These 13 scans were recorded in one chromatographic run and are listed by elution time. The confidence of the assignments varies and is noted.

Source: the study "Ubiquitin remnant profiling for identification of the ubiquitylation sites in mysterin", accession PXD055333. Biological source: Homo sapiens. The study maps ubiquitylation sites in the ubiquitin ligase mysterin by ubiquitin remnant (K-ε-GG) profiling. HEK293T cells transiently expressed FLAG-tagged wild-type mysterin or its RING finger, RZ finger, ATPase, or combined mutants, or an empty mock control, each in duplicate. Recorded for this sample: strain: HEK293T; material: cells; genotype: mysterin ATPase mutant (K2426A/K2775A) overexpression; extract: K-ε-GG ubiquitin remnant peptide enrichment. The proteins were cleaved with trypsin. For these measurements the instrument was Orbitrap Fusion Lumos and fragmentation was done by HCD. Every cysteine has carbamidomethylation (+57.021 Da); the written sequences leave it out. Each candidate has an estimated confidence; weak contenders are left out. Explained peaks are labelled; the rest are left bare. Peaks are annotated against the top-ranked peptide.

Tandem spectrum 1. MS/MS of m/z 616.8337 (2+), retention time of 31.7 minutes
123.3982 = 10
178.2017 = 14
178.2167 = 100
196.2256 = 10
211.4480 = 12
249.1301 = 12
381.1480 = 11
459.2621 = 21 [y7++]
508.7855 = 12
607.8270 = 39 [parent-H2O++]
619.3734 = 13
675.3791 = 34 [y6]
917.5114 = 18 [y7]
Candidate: ESVK(gg)GSLDRK
Chance of being right: 60%
Alternative assignments: another sequence or form (40%)

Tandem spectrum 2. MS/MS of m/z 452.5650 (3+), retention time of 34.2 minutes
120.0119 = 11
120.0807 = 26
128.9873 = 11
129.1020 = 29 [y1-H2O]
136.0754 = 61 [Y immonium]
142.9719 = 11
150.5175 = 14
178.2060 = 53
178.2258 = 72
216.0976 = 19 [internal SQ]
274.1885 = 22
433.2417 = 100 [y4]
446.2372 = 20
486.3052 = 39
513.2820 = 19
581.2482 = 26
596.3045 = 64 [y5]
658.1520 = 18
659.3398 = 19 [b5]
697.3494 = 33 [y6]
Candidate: K(gg)LSSETYSQAK
Chance of being right: 90%
Mods: a diglycine remnant of ubiquitin on K1 | Chemical formula: C57H94N16O22 | Calculated monoisotopic mass: 1354.6729 Da | Explained intensity: 49%

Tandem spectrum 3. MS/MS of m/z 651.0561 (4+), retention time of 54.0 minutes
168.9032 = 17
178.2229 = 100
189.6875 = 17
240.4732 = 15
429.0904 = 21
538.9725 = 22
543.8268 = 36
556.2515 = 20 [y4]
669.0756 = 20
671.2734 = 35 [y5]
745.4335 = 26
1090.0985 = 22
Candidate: GTGARPYTGK(gg)VGAEDADGIDM(ox)AYR
Chance of being right: 60%
Alternative assignments: another sequence or form (40%)

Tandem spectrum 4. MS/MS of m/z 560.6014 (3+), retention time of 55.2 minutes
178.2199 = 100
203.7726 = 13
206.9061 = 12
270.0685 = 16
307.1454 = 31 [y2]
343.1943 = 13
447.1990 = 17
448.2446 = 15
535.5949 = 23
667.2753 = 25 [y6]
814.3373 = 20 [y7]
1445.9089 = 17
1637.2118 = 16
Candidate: EK(gg)LMHLFTSGDCK
Chance of being right: 90%
Mods: a diglycine remnant of ubiquitin on K2 | Chemical formula: C71H114N20O23S2 | Calculated monoisotopic mass: 1678.7807 Da | Explained intensity: 24%

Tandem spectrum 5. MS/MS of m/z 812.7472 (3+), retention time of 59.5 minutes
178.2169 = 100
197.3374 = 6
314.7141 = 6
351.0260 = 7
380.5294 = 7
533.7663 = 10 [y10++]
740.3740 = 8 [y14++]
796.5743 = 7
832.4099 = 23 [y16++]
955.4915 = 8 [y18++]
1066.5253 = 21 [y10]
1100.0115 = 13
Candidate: GLGK(gg)GFVPSPTSQPGGHESLVDR
Chance of being right: 60%
Alternative assignments: another sequence or form (40%)

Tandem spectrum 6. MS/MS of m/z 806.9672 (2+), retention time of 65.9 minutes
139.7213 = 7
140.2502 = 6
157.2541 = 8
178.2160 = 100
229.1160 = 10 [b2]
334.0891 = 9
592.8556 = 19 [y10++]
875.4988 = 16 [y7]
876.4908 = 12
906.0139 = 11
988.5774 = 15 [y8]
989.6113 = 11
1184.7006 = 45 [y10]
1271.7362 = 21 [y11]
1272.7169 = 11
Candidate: IDISPVLLQK(gg)GSTK
Chance of being right: 75%
Alternative assignments: IDISPVLLQKGSTK(gg) (10%)
Positional isomers that this scan does not fully resolve.

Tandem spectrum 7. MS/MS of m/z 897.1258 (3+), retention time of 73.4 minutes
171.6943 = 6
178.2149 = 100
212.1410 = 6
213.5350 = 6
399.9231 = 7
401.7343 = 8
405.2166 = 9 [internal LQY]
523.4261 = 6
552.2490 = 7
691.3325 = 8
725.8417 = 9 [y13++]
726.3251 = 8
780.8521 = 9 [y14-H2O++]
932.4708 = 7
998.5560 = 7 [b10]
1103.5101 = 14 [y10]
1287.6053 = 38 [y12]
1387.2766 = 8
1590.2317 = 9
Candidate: GIVATTK(gg)AAALQYPSPSAAQDMVER
Chance of being right: 60%
Alternative assignments: another sequence or form (40%)

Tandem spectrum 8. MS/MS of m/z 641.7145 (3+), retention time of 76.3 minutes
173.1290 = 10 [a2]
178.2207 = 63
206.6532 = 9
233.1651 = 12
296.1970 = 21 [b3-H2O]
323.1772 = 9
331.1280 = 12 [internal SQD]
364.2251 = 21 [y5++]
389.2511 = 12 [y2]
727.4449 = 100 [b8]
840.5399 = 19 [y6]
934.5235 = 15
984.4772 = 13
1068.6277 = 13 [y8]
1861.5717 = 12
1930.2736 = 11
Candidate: VTLVVGASQDIIPQLK(gg)K
Chance of being right: 85%
Alternative assignments: another sequence or form (15%)
Mods: a diglycine remnant of ubiquitin on K16 | Chemical formula: C86H151N23O26 | Calculated monoisotopic mass: 1922.1201 Da | Explained intensity: 59%

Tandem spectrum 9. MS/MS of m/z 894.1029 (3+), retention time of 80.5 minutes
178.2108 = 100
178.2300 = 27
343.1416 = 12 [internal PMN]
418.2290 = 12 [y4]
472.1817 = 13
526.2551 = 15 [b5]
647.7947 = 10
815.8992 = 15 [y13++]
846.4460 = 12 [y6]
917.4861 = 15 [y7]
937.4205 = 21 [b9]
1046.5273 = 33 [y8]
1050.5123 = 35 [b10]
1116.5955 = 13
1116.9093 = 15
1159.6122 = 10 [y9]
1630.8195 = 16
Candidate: VPAEEPANELPMNEIEAWK(gg)AAEK
Chance of being right: 90%
Mods: a diglycine remnant of ubiquitin on K19 | Chemical formula: C117H182N30O40S | Calculated monoisotopic mass: 2679.2850 Da | Explained intensity: 48%

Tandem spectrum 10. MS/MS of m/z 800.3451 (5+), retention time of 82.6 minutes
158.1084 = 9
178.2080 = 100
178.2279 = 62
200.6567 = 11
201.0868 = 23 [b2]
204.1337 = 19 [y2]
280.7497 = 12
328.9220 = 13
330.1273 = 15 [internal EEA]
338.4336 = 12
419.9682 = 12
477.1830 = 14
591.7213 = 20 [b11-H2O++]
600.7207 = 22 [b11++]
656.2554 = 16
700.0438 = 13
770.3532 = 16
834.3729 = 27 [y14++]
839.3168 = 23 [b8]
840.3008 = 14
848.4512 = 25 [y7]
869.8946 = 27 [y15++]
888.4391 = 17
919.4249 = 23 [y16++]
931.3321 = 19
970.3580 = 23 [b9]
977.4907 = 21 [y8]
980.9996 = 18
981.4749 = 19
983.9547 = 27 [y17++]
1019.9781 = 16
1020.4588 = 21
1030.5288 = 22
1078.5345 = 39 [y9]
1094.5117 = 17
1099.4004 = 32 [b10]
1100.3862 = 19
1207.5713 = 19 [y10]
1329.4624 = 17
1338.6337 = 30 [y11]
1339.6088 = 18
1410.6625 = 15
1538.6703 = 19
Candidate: AEDGHEEAMETEASTSGEVAEVAEEAMETESSEK(gg)VGK
Chance of being right: 90%
Mods: a diglycine remnant of ubiquitin on K34 | Chemical formula: C159H253N43O73S2 | Calculated monoisotopic mass: 3996.6848 Da | Explained intensity: 43%

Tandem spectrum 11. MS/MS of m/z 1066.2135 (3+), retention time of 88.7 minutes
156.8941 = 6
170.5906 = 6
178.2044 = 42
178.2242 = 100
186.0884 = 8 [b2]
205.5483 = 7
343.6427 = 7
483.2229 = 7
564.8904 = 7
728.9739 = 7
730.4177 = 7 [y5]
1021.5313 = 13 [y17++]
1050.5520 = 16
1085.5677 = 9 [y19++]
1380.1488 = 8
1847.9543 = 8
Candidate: NADIDQVASLAGPGGQVEIEQNFLNNK(gg)LK
Chance of being right: 50%
Alternative assignments: NADIDQVASLAGPGGQVEIEQNFLNNKLK(gg) (10%); another sequence or form (40%)
Positional isomers that this scan does not fully resolve.

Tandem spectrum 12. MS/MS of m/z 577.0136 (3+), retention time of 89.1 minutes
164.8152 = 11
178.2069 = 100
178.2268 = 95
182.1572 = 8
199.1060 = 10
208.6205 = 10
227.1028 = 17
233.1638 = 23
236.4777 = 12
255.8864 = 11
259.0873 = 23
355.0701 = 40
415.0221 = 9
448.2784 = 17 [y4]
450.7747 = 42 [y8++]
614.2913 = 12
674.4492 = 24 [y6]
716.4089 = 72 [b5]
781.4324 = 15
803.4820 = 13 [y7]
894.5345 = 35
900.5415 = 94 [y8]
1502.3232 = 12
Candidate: LK(gg)VNFLPEIITLSK
Chance of being right: 90%
Mods: a diglycine remnant of ubiquitin on K2 | Chemical formula: C81H137N19O22 | Calculated monoisotopic mass: 1728.0186 Da | Explained intensity: 37%

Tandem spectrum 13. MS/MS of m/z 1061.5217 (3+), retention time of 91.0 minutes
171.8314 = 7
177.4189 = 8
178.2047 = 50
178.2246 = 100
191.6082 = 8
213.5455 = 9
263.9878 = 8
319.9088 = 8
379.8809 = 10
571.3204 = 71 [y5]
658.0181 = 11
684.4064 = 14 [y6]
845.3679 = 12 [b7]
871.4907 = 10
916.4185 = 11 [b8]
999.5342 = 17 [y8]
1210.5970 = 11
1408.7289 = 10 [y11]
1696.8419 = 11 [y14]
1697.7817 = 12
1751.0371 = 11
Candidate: EVDEQMLAIQSK(gg)NSSYFVEWIPNNVK
Chance of being right: 90%
Mods: a diglycine remnant of ubiquitin on K12 | Chemical formula: C141H216N36O46S | Calculated monoisotopic mass: 3181.5390 Da | Explained intensity: 36%